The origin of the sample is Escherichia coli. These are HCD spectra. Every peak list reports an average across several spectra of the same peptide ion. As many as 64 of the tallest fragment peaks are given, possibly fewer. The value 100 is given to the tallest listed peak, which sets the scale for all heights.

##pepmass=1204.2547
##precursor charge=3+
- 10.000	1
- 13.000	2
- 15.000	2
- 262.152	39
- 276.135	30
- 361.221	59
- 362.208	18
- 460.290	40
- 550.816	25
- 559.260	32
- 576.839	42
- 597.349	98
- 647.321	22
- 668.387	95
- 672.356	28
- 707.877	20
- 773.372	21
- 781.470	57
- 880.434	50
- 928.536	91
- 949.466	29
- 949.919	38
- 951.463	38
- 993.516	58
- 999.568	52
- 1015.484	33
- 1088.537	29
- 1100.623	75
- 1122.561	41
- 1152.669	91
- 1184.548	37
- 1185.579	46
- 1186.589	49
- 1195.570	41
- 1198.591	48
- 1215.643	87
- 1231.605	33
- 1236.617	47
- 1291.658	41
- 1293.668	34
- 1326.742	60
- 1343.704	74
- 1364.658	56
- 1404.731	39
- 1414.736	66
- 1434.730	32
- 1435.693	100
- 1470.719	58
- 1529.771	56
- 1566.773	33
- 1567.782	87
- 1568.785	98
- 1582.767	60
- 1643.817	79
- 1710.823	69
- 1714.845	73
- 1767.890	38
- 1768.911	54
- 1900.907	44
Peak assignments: {"262.15": "y2", "361.22": "y3", "460.29": "y4", "597.35": "y5", "668.39": "y6", "781.47": "y7", "928.54": "y8", "999.57": "y9", "1100.62": "y10", "550.82": "y10++", "1215.64": "y11", "1343.70": "y12", "1414.74": "y13", "707.88": "y13++", "1529.77": "y14", "1643.82": "y15", "1714.85": "y16", "1900.91": "y17", "1088.54": "y19++", "559.26": "b6", "672.36": "b7", "880.43": "b9", "993.52": "b10", "1122.56": "b11", "1236.62": "b12", "647.32": "b13++", "1364.66": "b14", "1435.69": "b15", "1582.77": "b16", "1710.82": "b17", "276.14": "int. FQ"}
Best candidate: AGLDAMIAHIENGAAFQWANDAQDTAFLAHVVSR (prob. 99%)
Modified residues: none | Elemental formula: C159H240N46O49S | Matched intensity: 61% | Organism: Escherichia coli